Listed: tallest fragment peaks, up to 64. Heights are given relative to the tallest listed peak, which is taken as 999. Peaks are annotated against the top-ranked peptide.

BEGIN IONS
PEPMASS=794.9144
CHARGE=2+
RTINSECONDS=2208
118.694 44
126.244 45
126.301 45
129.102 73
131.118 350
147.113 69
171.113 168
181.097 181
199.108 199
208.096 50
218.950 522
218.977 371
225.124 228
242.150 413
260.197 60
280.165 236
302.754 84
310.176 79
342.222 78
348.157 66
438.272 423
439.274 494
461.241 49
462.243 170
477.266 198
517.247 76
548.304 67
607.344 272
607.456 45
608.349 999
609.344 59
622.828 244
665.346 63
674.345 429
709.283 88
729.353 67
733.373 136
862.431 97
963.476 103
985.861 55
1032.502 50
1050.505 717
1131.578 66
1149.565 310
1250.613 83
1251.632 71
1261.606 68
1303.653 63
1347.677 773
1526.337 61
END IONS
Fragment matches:
ion	m/z
y1+	147.113
y5+	477.266
y6+	548.304
y8+	733.373
y9+	862.431
y10+	963.476
y11+	1050.505
y12+	1149.565
y13+	1250.613
y14+	1347.677
y14++	674.345
b2+	242.150
y1-H2O+	129.102
y11-H2O+	1032.502
y11-NH3++	517.247
y12-H2O+	1131.578
y14-H2O++	665.346
y15-H2O++	729.353
b2-NH3+	225.124
b6-H2O+	608.349
int PT-CO	171.113
int PT-H2O	181.097
int PT	199.108
Candidate peptides:
- LQPTVSTENAAGTTAK 99%
Chemical formula: C66H113N19O26; Theoretical neutral mass: 1587.8104 Da; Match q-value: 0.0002; Protein match: Nuak family kinase, isoform M (Nuak, A0A6H2EG35); Position in protein: 435-450; Precursor neutral mass: 1587.814 Da

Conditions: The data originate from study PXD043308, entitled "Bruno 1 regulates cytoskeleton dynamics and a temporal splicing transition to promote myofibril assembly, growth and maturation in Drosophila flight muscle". The sample analysed here came from Drosophila melanogaster. Conditions of this sample: material: flight muscle. Proteins were cut into peptides with trypsin. Fragment spectra were generated by HCD and measured on Q Exactive HF.